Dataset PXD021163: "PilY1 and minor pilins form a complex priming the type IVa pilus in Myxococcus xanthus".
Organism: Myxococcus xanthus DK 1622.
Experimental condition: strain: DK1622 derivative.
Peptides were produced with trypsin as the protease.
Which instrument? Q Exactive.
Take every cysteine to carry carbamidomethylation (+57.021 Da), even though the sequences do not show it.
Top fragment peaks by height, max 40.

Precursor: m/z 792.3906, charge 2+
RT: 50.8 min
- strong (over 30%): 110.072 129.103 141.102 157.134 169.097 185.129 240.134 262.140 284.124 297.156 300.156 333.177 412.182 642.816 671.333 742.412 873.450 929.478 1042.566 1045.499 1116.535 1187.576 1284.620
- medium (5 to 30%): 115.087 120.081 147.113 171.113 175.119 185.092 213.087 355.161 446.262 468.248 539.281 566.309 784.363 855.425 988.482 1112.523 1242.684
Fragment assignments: y1 = 147.113, y2 = 262.140, y3 = 333.177, y4 = 446.262, y7 = 742.412, y8 = 873.450, y9 = 988.482, y10 = 1045.499, y11 = 1116.535, y12 = 1187.576, y13 = 1284.620, y13 2+ = 642.816, b2 = 185.129, b3 = 300.156, b5 = 468.248, b6 = 539.281, y1-H2O = 129.103, a2 = 157.134, int. PA-CO = 141.102, int. PA = 169.097, int. DP-CO = 185.092, int. DP = 213.087, int. PAA = 240.134, int. DPA = 284.124, int. PAQ = 297.156, int. DPAA = 355.161, int. PAAGD = 412.182
Putative peptide: ALDPAAGDMPAQLAN(+0.98)K
Confidence: high, 99%
Species: Myxococcus xanthus
Neutral mass: 1582.767 Da
Residues the ladder does not order: A1-L2, P10-Q12